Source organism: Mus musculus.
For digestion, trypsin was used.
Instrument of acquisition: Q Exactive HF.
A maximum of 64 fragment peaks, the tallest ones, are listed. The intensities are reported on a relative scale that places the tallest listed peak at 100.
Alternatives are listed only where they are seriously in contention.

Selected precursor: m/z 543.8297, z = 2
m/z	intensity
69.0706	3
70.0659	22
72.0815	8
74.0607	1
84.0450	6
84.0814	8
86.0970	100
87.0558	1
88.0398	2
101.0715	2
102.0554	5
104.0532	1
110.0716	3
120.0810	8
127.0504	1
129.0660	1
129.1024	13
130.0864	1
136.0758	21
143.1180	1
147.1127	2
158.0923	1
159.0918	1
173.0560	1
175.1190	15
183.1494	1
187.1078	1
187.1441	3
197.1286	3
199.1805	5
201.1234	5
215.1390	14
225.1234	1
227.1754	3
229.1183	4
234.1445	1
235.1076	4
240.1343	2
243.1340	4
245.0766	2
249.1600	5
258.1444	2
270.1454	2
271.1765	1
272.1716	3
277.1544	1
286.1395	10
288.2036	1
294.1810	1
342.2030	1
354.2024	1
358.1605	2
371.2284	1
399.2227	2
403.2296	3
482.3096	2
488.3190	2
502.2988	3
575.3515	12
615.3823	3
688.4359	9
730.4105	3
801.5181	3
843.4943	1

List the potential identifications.
GDILLSSLIR - 0.99

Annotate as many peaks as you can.
y1 = 175.1190 | y2 = 288.2036 | y4 = 488.3190 | y5 = 575.3515 | y6 = 688.4359 | y7 = 801.5181 | b2 = 173.0560 | b3 = 286.1395 | b4 = 399.2227 | y1-NH3 = 158.0923 | y2-NH3 = 271.1765 | a3 = 258.1444 | a4 = 371.2284 | internal-IL-CO = 199.1805 | internal-LS = 201.1234 | internal-IL = 227.1754 | internal-DI = 229.1183 | internal-DIL = 342.2030 | imm. L/I = 86.0970 | imm. D = 88.0398